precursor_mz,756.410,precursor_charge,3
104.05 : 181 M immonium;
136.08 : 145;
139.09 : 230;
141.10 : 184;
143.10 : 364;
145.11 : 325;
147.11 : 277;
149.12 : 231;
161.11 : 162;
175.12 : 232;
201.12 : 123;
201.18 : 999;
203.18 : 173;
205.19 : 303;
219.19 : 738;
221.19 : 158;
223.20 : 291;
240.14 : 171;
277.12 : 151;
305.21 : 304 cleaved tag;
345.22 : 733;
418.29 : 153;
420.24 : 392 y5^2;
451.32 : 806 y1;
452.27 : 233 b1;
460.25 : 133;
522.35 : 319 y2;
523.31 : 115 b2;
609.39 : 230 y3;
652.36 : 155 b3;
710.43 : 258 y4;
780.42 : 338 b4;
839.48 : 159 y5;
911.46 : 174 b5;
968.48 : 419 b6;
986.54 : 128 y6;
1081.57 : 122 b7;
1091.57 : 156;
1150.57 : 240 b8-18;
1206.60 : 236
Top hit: (itraq8)-FAEQMGISLFETSAK(itraq8) (99%)
PTMs: an iTRAQ 8-plex tag on the N-terminus and an iTRAQ 8-plex tag on K15 | Matched intensity: 41% | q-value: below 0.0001 | From protein: Ras-related protein Rab-35 (A0A3Q1EQ32) | Protein positions: 138-152 | Taxon: Acanthochromis polyacanthus | Neutral mass: 2266.208 Da

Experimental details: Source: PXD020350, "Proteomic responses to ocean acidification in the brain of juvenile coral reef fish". Species of origin: Acanthochromis polyacanthus. Experimental condition: material: whole brain; time: juvenile, 5 weeks old; extract: protein, tryptic peptides, SCX fractionated; mixed channels: control and elevated CO2 (short-term, long-term, inter-generational) for sensitive and tolerant parental phenotypes. Protease: trypsin. Instrument for these spectra: Q Exactive HF.